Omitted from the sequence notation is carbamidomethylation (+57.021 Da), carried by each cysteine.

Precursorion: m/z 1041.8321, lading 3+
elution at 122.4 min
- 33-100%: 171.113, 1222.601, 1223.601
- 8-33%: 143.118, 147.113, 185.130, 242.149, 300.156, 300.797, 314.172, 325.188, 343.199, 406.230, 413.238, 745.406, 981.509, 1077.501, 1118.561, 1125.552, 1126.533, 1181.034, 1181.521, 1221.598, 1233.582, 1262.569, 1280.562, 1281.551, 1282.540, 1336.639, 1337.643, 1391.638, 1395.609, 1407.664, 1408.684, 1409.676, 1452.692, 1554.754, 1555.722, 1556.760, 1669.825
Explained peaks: 147.113 is y1 +K, 406.230 is y4 +SAT, 981.509 is y8, 1118.561 is y9 +H, 1233.582 is y10 +D, 1181.034 is y20^2+, 1262.569 is y21^2+ +Y, 171.113 is b2 +VA, 242.149 is b3 +A, 343.199 is b4 +T, 325.188 is b4-H2O, 143.118 is a2
Plausible peptides:
1. VAATSGLYGSNLM(ox)EHTEIDHWLEFSATK, probability 90%
Formula: C138H207N35O46S; Calculated mass: 3122.4655 Da; Precursor error: +2.9 ppm; Bonds covered: 10 of 27; Neutral mass: 3122.474 Da; Residues whose order the peaks leave open: V1-A2, S5-L7, G9-I18, W21-F24, S25-T27

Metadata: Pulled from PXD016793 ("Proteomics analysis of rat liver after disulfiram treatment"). The sample was prepared from Rattus norvegicus. Sample conditions: strain: Sprague-Dawley; material: liver; treatment: none (standard diet alone); dose: 0 mg/kg body weight; medium: standard diet; time: 12 weeks. The proteins had been digested by trypsin. Precursors were fragmented using HCD; instrument: Q Exactive.